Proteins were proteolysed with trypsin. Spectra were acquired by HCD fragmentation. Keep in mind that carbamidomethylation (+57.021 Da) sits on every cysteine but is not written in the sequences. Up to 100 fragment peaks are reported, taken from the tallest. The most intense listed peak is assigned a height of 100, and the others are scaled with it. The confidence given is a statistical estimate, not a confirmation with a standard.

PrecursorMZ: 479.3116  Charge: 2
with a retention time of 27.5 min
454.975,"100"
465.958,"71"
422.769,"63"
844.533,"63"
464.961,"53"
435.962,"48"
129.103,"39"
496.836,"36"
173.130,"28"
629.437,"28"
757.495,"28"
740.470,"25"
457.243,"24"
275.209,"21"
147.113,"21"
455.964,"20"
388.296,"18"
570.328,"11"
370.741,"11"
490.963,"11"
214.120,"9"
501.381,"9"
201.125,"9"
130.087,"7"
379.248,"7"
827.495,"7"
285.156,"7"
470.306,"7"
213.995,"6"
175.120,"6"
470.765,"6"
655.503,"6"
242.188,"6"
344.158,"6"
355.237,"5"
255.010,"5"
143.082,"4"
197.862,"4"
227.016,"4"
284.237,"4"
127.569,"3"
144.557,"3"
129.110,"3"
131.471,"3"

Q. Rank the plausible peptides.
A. LSQQILKK (99%)

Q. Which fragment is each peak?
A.
ion	m/z
y1-H2O	129.103
y1-NH3	130.087
y1	147.113
a2	173.130
b2	201.125
int(LK)	242.188
y2	275.209
int(SQQ)	344.158
int(QIL)	355.237
y6-NH3(2+)	370.741
y6(2+)	379.248
y3	388.296
y7(2+)	422.769
b4	457.243
precursor-H2O(2+)	470.306
y4	501.381
b5	570.328
y5	629.437
y6-NH3	740.470
y6	757.495
y7-NH3	827.495
y7	844.533

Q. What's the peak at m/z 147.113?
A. m/z 147.113 is labelled y1, which refers to the last residue (K), charge 1+.

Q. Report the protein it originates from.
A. Toll-like receptor 5 (TLR5, O60602), residues 832 to 839.